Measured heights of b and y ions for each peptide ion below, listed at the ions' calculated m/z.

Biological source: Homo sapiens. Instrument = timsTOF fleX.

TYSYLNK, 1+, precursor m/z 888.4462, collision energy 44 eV
261.156[50] = y2
374.240[100] = y3
515.214[46] = b4
537.303[47] = y4
624.335[41] = y5
628.298[33] = b5
742.341[15] = b6
787.398[35] = y6

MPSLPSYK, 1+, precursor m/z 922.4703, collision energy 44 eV
316.133[62] = b3
429.217[45] = b4
494.261[58] = y4
607.345[100] = y5
613.301[32] = b6
694.377[21] = y6
776.365[19] = b7
791.430[16] = y7

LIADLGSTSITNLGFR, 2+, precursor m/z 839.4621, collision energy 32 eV
227.175[69] = b2
298.213[8] = b3
322.187[39] = y2
379.209[75] = y3
413.239[54] = b4
492.293[56] = y4
526.324[76] = b5
583.345[14] = b6
606.336[44] = y5
670.377[31] = b7
707.383[100] = y6
771.425[21] = b8
820.468[35] = y7
858.457[36] = b9
907.500[47] = y8
971.541[36] = b10
1008.547[56] = y9
1072.589[8] = b11
1095.579[69] = y10
1152.601[16] = y11
1265.685[30] = y12
1356.737[23] = b14
1380.712[36] = y13
1451.749[15] = y14

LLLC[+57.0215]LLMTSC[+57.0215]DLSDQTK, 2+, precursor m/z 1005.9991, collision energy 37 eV
376.219[14] = y3
491.246[87] = y4
500.290[94] = b4
578.278[46] = y5
726.458[100] = b6
857.499[63] = b7
958.546[57] = b8
966.420[46] = y8
1053.452[51] = y9
1154.499[62] = y10
1285.540[68] = y11
1433.720[61] = b12

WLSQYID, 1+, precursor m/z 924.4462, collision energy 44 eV
247.129[6] = y2
300.171[38] = b2
387.203[37] = b3
410.192[44] = y3
515.261[60] = b4
538.251[45] = y4
625.283[62] = y5
678.325[100] = b5
738.367[41] = y6
791.409[56] = b6

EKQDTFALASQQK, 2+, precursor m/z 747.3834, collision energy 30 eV
490.262[100] = y4
501.230[56] = b4
561.299[62] = y5
674.383[50] = y6
745.420[51] = y7
749.346[33] = b6
892.489[91] = y8
993.536[26] = y9
1004.505[21] = b9
1108.563[9] = y10
1219.595[25] = b11
1236.622[64] = y11
1347.654[41] = b12

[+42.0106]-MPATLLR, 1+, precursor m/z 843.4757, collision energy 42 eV
401.287[81] = y3
443.196[11] = b4
556.280[100] = b5
670.425[59] = y6

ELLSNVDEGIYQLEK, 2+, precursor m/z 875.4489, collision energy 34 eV
243.134[50] = b2
356.218[92] = b3
389.239[64] = y3
443.250[66] = b4
517.298[71] = y4
557.293[55] = b5
656.361[66] = b6
680.361[100] = y5
771.388[44] = b7
793.445[33] = y6
850.467[54] = y7
900.431[37] = b8
957.452[23] = b9
979.509[70] = y8
1070.536[18] = b10
1094.536[93] = y9
1193.605[22] = y10
1307.648[34] = y11
1361.658[15] = b12
1394.680[26] = y12
1474.742[14] = b13
1507.764[6] = y13

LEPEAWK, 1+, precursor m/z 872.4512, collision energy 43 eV
404.229[89] = y3
533.272[62] = y4
540.266[67] = b5
630.325[100] = y5
726.346[59] = b6

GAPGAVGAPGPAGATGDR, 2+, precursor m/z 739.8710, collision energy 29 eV
226.119[49] = b3
354.177[57] = b5
448.215[15] = y4
453.246[100] = b6
510.267[51] = b7
519.252[32] = y5
581.304[47] = b8
678.357[20] = b9
744.363[25] = y8
801.385[39] = y9
898.438[60] = y10
960.490[78] = b13
969.475[47] = y11
1026.496[31] = y12
1031.527[32] = b14
1125.565[13] = y13
1132.575[44] = b15
1253.623[31] = y15
1304.623[13] = b17

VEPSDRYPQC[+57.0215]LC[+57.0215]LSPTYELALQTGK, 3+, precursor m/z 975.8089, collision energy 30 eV
229.118[60] = b2
413.203[39] = b4
546.325[65] = y5
610.830[58] = y11^2
654.346[67] = y12^2
730.446[38] = y7
809.871[100] = b13^2
847.394[52] = b7
853.387[56] = b14^2
1022.552[11] = y9
1040.016[64] = y18^2
1072.506[39] = b9
1098.490[69] = b18^2
1190.551[93] = b20^2
1220.652[63] = y11
1307.684[58] = y12
1349.154[22] = y23^2

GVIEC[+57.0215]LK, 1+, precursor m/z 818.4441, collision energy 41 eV
399.224[54] = b4
420.228[69] = y3
549.270[100] = y4
559.254[50] = b5
662.354[70] = y5
672.339[21] = b6
761.423[60] = y6

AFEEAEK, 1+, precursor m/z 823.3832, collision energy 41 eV
276.155[57] = y2
347.193[69] = y3
348.155[39] = b3
476.235[48] = y4
477.198[40] = b4
548.235[63] = b5
605.278[100] = y5
677.278[44] = b6

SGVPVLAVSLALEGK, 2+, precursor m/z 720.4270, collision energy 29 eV
333.177[53] = y3
341.182[57] = b4
440.250[47] = b5
446.261[45] = y4
517.298[100] = y5
553.334[89] = b6
624.372[41] = b7
630.382[51] = y6
717.414[60] = y7
723.440[85] = b8
810.472[43] = b9
816.483[79] = y8
887.520[73] = y9
994.593[15] = b11
1000.604[32] = y10
1099.672[44] = y11
1196.725[22] = y12